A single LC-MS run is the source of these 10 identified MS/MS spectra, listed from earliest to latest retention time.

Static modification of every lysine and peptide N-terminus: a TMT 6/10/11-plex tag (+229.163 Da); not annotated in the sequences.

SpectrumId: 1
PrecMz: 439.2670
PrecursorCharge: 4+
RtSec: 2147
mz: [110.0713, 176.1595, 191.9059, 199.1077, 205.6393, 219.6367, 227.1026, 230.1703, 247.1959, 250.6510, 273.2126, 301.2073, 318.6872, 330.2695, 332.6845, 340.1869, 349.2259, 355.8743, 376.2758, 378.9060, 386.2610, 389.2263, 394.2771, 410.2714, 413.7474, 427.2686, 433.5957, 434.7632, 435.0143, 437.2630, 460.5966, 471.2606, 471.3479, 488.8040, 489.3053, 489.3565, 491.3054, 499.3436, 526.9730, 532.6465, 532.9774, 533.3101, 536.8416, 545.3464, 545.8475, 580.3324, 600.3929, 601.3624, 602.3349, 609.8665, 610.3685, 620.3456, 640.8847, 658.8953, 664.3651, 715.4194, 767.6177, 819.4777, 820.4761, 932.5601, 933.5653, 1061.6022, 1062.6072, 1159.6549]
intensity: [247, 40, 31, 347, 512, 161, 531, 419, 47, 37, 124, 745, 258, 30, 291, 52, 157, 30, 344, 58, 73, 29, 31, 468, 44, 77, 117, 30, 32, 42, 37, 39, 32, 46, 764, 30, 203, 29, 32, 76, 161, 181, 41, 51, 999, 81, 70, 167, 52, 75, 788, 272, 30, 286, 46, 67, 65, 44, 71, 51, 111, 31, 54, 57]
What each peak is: 110.0713 [H immonium] | 199.1077 [internal-PE-CO] | 219.6367 [b2^2] | 227.1026 [internal-PE] | 230.1703 [intact tag] | 273.2126 [a1] | 301.2073 [b1] | 332.6845 [b4^2] | 340.1869 [internal-PEI] | 376.2758 [y1] | 378.9060 [b6^3] | 389.2263 [b5^2] | 410.2714 [a2] | 434.7632 [precursor-H2O^4] | 435.0143 [precursor-NH3^4] | 471.3479 [internal-IK] | 489.3053 [y4^2] | 491.3054 [y2] | 536.8416 [y5-H2O^2] | 545.8475 [y5^2] | 600.3929 [internal-EIK] | 601.3624 [y6-H2O^2] | 602.3349 [y3-H2O] | 610.3685 [y6^2] | 620.3456 [y3] | 658.8953 [y7^2] | 664.3651 [b4] | 715.4194 [internal-IKED]
Putative peptide: AHPEIKEDK
Certainty: 0.99
Error: +2.6 ppm; Cleavages seen: 8 of 8; Residues the ladder does not order: none

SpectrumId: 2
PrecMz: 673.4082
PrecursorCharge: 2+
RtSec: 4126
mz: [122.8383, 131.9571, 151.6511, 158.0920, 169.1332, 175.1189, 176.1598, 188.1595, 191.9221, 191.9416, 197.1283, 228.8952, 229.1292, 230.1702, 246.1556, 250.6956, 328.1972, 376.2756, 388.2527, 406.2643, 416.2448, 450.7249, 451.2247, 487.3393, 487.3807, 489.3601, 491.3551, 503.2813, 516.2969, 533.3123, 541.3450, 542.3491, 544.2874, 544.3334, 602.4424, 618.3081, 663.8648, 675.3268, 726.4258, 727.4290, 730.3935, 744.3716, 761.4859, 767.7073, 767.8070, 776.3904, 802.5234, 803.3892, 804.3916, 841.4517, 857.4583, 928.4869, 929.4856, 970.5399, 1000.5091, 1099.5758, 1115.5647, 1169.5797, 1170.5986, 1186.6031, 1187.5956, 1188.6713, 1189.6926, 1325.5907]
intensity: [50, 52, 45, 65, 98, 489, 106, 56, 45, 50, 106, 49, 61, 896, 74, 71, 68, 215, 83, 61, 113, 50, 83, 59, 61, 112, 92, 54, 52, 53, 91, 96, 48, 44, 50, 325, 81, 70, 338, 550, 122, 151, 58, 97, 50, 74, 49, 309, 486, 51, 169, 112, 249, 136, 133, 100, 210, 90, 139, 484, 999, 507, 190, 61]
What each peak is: 230.1702 [intact tag] | 376.2756 [y1] | 489.3601 [y2] | 516.2969 [a3] | 544.2874 [b3] | 602.4424 [y3] | 744.3716 [b5] | 802.5234 [y5] | 857.4583 [b6] | 970.5399 [b7]
Putative peptide: GEQEALIK
Certainty: 0.90
Error: -0.0 ppm; Cleavages seen: 4 of 7; Residues the ladder does not order: G1-Q3, E4-A5
Probable co-eluting peptide: WSDGQPVVAR (2+, m/z 672.37): 175.1189 [y1] | 246.1556 [y2] | 503.2813 [b2] | 541.3450 [y5] | 618.3081 [b3] | 675.3268 [b4] | 726.4258 [y7] | 803.3892 [b5] | 841.4517 [y8] | 928.4869 [y9]

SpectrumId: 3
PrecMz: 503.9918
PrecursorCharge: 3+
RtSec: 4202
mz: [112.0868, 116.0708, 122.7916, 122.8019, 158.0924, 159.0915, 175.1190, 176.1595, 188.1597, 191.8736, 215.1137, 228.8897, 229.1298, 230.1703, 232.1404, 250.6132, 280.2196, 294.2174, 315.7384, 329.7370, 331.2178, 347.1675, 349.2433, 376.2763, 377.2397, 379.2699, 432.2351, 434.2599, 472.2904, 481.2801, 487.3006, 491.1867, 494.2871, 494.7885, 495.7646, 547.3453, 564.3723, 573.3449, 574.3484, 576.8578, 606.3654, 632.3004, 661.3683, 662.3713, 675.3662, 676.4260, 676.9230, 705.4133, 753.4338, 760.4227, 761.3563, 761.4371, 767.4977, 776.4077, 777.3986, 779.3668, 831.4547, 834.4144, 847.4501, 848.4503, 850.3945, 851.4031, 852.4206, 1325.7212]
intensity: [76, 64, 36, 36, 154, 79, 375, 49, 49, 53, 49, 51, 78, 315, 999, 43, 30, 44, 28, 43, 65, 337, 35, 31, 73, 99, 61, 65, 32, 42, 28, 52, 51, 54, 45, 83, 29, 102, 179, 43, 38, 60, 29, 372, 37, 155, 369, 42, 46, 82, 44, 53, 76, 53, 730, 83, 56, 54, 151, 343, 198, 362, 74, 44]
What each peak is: 230.1703 [intact tag] | 294.2174 [b1^2] | 329.7370 [b2^2] | 376.2763 [y1] | 379.2699 [b3^2] | 606.3654 [y3] | 753.4338 [y4]
Putative peptide: KAVFTEK
Certainty: 0.90
Error: +0.0 ppm; Cleavages seen: 5 of 6; Residues the ladder does not order: T5-E6

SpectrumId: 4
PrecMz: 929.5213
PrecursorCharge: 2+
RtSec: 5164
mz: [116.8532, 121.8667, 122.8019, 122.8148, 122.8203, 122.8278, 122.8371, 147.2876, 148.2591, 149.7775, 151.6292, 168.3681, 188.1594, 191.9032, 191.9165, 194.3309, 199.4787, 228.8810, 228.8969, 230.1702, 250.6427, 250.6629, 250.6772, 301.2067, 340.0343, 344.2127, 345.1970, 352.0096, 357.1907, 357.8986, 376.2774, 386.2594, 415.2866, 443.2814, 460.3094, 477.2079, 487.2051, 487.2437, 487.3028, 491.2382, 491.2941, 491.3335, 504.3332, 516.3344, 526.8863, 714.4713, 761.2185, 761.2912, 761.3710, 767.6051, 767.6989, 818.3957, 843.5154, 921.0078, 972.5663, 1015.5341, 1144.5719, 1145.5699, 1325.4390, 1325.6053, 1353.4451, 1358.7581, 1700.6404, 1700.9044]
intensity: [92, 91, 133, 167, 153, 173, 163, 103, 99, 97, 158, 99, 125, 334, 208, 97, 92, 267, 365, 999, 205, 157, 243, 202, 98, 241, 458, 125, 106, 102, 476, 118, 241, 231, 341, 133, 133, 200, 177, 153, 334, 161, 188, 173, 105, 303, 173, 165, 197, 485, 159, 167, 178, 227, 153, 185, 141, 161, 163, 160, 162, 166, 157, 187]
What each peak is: 230.1702 [intact tag] | 301.2067 [b1] | 376.2774 [y1] | 487.3028 [y2-NH3] | 504.3332 [y2] | 714.4713 [y4] | 843.5154 [y5] | 921.0078 [precursor-NH3^2] | 972.5663 [y6] | 1015.5341 [b8] | 1144.5719 [b9] | 1145.5699 [b9 iso1]
Putative peptide: AAEANSLEEPLQK
Certainty: 0.98
Error: +1.7 ppm; Cleavages seen: 6 of 12; Protein match: Phosphatidylglycerophosphatase A (BWR10_03795, A0A0E3CMW7); Taxon: Lacticaseibacillus rhamnosus; Residues the ladder does not order: A2-L7, P10-L11

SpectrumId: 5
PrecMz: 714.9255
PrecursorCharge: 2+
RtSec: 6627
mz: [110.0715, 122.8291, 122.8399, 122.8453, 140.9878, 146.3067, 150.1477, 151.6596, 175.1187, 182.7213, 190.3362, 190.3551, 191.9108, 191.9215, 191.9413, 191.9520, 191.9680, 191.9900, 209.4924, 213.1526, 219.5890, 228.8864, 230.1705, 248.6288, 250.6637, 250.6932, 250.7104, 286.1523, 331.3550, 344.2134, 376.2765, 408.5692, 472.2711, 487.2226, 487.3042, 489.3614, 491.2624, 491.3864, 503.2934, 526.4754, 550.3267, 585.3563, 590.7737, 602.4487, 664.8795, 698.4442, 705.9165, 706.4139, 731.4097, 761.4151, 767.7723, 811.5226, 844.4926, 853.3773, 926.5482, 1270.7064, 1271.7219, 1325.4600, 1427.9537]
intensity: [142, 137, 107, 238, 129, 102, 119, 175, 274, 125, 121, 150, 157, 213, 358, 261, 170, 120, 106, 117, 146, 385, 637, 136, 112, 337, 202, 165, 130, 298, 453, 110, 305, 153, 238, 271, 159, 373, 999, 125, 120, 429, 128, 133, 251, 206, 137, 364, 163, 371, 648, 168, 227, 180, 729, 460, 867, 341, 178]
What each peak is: 175.1187 [y1] | 230.1705 [intact tag] | 286.1523 [y2-NH3] | 344.2134 [b1] | 472.2711 [b2] | 503.2934 [y4] | 585.3563 [b3] | 698.4442 [b4] | 705.9165 [precursor-H2O^2] | 706.4139 [precursor-NH3^2] | 731.4097 [y6] | 811.5226 [b5] | 844.4926 [y7] | 926.5482 [b6]
Putative peptide: NQLILDLSQR
Certainty: 0.99
Error: +4.6 ppm; Cleavages seen: 7 of 9; Residues the ladder does not order: L7-Q9

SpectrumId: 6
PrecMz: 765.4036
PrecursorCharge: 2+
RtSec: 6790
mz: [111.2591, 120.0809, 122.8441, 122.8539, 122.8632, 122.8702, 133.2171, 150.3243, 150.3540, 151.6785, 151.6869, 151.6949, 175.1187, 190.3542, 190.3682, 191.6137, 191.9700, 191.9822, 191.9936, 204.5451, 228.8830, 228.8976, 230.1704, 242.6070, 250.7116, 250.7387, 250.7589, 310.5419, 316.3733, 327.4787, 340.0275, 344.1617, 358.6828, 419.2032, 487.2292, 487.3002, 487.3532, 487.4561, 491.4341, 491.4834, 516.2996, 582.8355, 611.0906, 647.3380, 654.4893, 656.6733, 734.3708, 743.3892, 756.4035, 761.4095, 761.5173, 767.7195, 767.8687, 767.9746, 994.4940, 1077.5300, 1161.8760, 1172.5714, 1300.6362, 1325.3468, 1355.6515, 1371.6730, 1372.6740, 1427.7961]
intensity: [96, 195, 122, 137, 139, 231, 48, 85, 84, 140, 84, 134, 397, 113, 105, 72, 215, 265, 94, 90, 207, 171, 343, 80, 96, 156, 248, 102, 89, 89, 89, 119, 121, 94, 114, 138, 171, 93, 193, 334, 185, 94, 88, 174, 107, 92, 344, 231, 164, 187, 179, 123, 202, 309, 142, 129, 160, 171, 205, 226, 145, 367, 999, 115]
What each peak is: 120.0809 [F immonium] | 175.1187 [y1] | 230.1704 [intact tag] | 516.2996 [b4] | 647.3380 [b5] | 734.3708 [b6] | 756.4035 [precursor-H2O^2] | 994.4940 [b8] | 1077.5300 [b9-H2O] | 1172.5714 [y10]
Putative peptide: GAGTMSPYTFLR
Certainty: 0.99
Error: +1.0 ppm; Cleavages seen: 6 of 11; Protein match: Glycine--tRNA ligase alpha subunit (glyQ, A0AAP8LWS5); Taxon: Lacticaseibacillus rhamnosus; Residues the ladder does not order: G1-A2, G3-T4, P7-Y8, T9-L11

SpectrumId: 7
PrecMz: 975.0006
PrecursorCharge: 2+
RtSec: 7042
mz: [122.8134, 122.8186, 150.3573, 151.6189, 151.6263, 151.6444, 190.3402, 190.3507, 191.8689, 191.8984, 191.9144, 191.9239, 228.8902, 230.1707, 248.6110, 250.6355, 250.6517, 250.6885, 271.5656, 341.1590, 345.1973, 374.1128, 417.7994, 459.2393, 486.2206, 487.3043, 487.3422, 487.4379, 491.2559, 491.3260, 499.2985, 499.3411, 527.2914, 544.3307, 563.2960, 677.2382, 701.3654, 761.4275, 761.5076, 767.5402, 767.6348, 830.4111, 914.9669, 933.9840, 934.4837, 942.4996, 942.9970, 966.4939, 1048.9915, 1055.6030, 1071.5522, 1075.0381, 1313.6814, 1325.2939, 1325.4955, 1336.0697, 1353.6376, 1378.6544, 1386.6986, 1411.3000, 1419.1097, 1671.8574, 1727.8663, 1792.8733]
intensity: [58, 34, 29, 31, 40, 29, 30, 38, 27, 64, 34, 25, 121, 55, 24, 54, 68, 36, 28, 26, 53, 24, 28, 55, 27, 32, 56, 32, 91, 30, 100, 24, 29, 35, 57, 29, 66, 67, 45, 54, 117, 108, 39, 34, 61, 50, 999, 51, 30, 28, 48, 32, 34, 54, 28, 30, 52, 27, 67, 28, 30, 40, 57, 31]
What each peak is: 230.1707 [intact tag] | 345.1973 [b1] | 459.2393 [b2] | 499.2985 [y5-CH4SO] | 544.3307 [a3] | 563.2960 [y5] | 701.3654 [b4] | 830.4111 [b5] | 942.4996 [y9-CH4SO] | 942.9970 [precursor-CH4SO^2] | 966.4939 [precursor-NH3^2] | 1071.5522 [b7] | 1386.6986 [b10]
Putative peptide: DNLEEIQLSDAIM(ox)GR
Certainty: 0.90
Error: +4.7 ppm; Cleavages seen: 6 of 14; Protein match: XRE family transcriptional regulator (E6L36_09310, A0AB74IDC4); Taxon: Lacticaseibacillus rhamnosus; Residues the ladder does not order: L3-E4, I6-Q7, L8-D10, A11-R15

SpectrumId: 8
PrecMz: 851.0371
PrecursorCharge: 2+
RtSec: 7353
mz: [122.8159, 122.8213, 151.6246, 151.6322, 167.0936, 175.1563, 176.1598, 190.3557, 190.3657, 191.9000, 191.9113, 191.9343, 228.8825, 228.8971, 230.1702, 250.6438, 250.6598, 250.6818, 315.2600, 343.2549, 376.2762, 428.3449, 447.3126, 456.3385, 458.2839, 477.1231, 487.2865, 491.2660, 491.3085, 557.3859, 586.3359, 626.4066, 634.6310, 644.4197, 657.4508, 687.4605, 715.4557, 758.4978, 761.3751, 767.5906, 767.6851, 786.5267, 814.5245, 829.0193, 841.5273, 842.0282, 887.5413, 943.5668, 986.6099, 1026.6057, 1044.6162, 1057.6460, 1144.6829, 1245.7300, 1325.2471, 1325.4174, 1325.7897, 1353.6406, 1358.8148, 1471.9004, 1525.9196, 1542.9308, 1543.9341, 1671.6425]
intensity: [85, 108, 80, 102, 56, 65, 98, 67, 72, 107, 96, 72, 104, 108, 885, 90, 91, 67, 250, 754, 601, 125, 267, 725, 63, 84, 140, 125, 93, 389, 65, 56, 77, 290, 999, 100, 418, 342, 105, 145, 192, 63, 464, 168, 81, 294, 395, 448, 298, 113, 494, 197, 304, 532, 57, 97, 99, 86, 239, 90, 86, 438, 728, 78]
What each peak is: 230.1702 [intact tag] | 315.2600 [a1] | 343.2549 [b1] | 376.2762 [y1] | 428.3449 [a2] | 447.3126 [y2] | 456.3385 [b2] | 557.3859 [b3] | 626.4066 [b4-H2O] | 644.4197 [b4] | 657.4508 [y4] | 687.4605 [a5] | 715.4557 [b5] | 758.4978 [y5] | 786.5267 [a6] | 814.5245 [b6] | 842.0282 [precursor-H2O^2] | 887.5413 [y6] | 943.5668 [b7] | 986.6099 [y7] | 1026.6057 [b8-H2O] | 1044.6162 [b8] | 1057.6460 [y8] | 1144.6829 [y9] | 1245.7300 [y10] | 1325.7897 [b11] | 1358.8148 [y11]
Putative peptide: LITSAVETPLAK
Certainty: 0.99
Error: +6.3 ppm; Cleavages seen: 10 of 11; Protein match: Chaperone protein ClpB (clpB, A0AB74ICC0); Taxon: Lacticaseibacillus rhamnosus; Residues the ladder does not order: P9-L10

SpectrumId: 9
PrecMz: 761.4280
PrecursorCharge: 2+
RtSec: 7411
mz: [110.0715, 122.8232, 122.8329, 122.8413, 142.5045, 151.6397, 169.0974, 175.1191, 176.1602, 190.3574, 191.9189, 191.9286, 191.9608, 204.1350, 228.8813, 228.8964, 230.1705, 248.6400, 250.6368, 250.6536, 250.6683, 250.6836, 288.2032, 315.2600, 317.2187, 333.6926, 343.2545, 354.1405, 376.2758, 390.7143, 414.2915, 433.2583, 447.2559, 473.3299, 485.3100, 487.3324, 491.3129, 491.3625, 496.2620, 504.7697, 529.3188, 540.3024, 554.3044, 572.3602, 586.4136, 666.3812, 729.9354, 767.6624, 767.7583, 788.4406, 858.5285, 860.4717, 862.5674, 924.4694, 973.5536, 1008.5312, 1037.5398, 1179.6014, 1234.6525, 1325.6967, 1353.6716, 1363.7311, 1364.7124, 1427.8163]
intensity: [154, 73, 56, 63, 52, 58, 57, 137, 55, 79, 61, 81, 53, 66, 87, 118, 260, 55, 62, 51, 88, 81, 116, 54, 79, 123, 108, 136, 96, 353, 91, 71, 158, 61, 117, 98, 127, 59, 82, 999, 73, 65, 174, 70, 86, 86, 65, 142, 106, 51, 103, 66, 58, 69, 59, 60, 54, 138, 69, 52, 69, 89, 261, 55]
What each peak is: 175.1191 [y1] | 230.1705 [intact tag] | 288.2032 [y2] | 315.2600 [a1] | 343.2545 [b1] | 414.2915 [b2] | 572.3602 [b4] | 788.4406 [b6] | 1179.6014 [y11] | 1234.6525 [b10]
Putative peptide: LAASSELFGEIR
Certainty: 0.90
Error: +0.9 ppm; Cleavages seen: 6 of 11; Protein match: site-specific DNA-methyltransferase (adenine-specific) (E6L36_04915, A0AB74IBE6); Taxon: Lacticaseibacillus rhamnosus; Residues the ladder does not order: A3-S4, S5-E6, L7-E10

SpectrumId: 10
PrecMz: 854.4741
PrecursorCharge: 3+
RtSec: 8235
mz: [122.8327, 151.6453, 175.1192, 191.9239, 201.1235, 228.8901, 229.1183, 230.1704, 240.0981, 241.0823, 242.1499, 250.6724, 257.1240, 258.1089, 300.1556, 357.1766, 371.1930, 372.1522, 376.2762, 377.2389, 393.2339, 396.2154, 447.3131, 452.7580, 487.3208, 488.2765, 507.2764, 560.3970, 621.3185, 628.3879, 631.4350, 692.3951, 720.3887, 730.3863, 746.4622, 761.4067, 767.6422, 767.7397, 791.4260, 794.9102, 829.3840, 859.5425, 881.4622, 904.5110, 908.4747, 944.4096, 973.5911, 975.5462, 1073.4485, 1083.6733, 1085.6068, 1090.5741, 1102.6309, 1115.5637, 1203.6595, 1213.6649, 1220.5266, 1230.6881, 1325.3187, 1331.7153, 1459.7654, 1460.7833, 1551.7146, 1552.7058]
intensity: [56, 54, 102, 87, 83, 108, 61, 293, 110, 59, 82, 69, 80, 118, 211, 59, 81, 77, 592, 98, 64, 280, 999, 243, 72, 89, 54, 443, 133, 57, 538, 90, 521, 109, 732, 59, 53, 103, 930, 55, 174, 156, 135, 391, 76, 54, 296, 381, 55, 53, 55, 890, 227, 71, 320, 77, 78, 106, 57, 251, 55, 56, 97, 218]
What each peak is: 201.1235 [internal-DL-CO] | 229.1183 [internal-DL] | 230.1704 [intact tag] | 240.0981 [internal-QE-H2O] | 242.1499 [internal-LQ] | 257.1240 [internal-QQ] | 258.1089 [internal-QE] | 300.1556 [internal-LAD] | 357.1766 [internal-DLQ] | 371.1930 [internal-ALAD] | 372.1522 [internal-QEN] | 376.2762 [y1] | 393.2339 [b1] | 447.3131 [y2] | 507.2764 [b2] | 560.3970 [y3] | 621.3185 [b4] | 631.4350 [y4] | 692.3951 [a5] | 720.3887 [b5] | 746.4622 [y5] | 791.4260 [b6] | 859.5425 [y6] | 904.5110 [b7] | 973.5911 [y7] | 975.5462 [b8] | 1085.6068 [y8-NH3] | 1090.5741 [b9] | 1102.6309 [y8] | 1203.6595 [b10] | 1213.6649 [y9-NH3] | 1230.6881 [y9] | 1331.7153 [b11] | 1459.7654 [b12]
Putative peptide: YNGGVALADLQQENLDALAK
Certainty: 0.99
Error: +4.0 ppm; Cleavages seen: 18 of 19; Protein match: Formate--tetrahydrofolate ligase (fhs, A0AAP8J335); Taxon: Lacticaseibacillus rhamnosus; Residues the ladder does not order: none
Probable co-eluting peptide: FLFEDSFYQER (2+, m/z 855.43): 175.1192 [y1] | 829.3840 [y6] | 881.4622 [b5] | 944.4096 [y7] | 1073.4485 [y8] | 1115.5637 [b7] | 1220.5266 [y9]

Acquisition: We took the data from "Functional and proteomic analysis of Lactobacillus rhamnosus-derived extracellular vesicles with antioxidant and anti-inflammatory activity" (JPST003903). The sample under study is from Lacticaseibacillus rhamnosus. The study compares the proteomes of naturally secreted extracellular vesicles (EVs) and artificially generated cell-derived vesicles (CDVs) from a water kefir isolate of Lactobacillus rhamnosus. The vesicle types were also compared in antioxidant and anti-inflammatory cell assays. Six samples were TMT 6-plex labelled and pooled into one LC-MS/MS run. Conditions of this sample: strain: BS-Pro-8 (KCTC 15876BP); material: bacterial vesicles (extracellular vesicles and cell-derived vesicles, pooled); method: TMT 6-plex, nano-LC C18, Orbitrap Exploris 480; tmt channels: extracellular vesicles and cell-derived vesicles. The sample was digested using trypsin. The technique used to fragment the peptides was HCD.